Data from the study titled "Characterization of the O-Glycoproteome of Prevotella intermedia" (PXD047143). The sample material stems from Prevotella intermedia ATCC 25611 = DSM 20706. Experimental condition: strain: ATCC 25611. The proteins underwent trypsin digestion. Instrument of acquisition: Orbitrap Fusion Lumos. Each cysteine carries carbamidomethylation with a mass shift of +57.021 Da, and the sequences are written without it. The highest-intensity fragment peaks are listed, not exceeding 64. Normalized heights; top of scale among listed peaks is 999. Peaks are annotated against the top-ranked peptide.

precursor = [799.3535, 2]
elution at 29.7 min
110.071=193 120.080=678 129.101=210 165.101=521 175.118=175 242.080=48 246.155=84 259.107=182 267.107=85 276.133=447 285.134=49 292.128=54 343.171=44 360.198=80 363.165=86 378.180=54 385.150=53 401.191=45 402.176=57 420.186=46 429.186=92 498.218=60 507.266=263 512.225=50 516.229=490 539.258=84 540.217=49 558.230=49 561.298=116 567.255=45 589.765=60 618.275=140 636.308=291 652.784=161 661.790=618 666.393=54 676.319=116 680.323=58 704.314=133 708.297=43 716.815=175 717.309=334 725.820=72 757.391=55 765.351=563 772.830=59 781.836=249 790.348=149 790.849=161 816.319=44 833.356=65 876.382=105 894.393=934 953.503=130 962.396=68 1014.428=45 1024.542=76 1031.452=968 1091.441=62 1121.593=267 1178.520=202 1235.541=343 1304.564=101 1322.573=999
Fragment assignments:
* 110.071 = imm H
* 120.080 = imm F
* 175.118 = y1
* 246.155 = y2
* 259.107 = b2-NH3
* 267.107 = internal-HE
* 276.133 = b2
* 285.134 = internal-FH
* 292.128 = internal-SGF
* 343.171 = y3-NH3
* 360.198 = y3
* 363.165 = b3
* 402.176 = b4-H2O
* 420.186 = b4
* 429.186 = internal-SGFH
* 507.266 = y4
* 516.229 = y8++
* 539.258 = a5
* 567.255 = b5
* 589.765 = y9++
* 618.275 = y10++
* 636.308 = y5
* 652.784 = y11-H2O++
* 661.790 = y11++
* 676.319 = a6
* 704.314 = b6
* 716.815 = y12-H2O++
* 717.309 = y12-NH3++
* 725.820 = y12++
* 765.351 = y6
* 790.348 = p-H2O++
* 790.849 = p-H2O++ isotope
* 833.356 = b7
* 876.382 = y7-H2O
* 894.393 = y7
* 962.396 = b8
* 1014.428 = y8-NH3
* 1031.452 = y8
* 1091.441 = b9
* 1178.520 = y9
* 1235.541 = y10
* 1304.564 = y11-H2O
* 1322.573 = y11
Candidates:
#1 FQSGFHEEEFNAR, 0.99
Chemical formula: C71H96N20O23 | Theoretical neutral mass: 1596.6957 Da | Error: -2.0 ppm | Measured neutral mass: 1596.692 Da | Residues whose order the peaks leave open: none